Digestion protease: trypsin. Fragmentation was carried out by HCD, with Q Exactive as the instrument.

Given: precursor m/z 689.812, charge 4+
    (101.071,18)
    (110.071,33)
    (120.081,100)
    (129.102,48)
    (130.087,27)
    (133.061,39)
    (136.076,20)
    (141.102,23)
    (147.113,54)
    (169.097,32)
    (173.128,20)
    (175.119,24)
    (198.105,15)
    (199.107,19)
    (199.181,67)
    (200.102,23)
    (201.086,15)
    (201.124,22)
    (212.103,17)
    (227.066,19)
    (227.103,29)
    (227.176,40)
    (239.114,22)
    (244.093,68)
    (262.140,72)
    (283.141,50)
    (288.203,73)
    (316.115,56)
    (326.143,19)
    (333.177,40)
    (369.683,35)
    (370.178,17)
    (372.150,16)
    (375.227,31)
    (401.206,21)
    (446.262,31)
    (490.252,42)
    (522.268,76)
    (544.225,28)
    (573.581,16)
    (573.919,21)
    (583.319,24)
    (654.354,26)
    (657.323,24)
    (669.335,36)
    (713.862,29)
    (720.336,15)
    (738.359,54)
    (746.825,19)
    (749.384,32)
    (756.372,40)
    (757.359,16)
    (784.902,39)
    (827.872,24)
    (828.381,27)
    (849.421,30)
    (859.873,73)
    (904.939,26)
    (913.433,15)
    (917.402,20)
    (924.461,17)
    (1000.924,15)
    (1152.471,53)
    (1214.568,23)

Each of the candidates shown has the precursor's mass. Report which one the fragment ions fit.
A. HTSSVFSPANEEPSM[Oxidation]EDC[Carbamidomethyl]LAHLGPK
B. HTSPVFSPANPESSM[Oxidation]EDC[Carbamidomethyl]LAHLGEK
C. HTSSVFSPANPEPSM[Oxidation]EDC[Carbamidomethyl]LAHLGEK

HTSPVFSPANPESSM[Oxidation]EDC[Carbamidomethyl]LAHLGEK, labeled B. b and y ions that find a matching peak: 3 for A, 16 for B and 7 for C.

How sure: 0.99
Fragment matches: {"110.071": "imm. H", "120.081": "imm. F", "129.102": "y1-H2O", "130.087": "y1-NH3", "147.113": "y1", "212.103": "b4++", "239.114": "b2", "283.141": "int. PAN", "326.143": "b3", "333.177": "y3", "369.683": "b7-H2O++", "446.262": "y4", "522.268": "b5", "573.581": "y15+++", "573.919": "y15+++ isotope", "583.319": "y5", "654.354": "y6", "669.335": "b6", "738.359": "b7-H2O", "746.825": "y13++", "756.372": "b7", "827.872": "y15-CH4SO++", "859.873": "y15++", "924.461": "b9", "1000.924": "y18++"}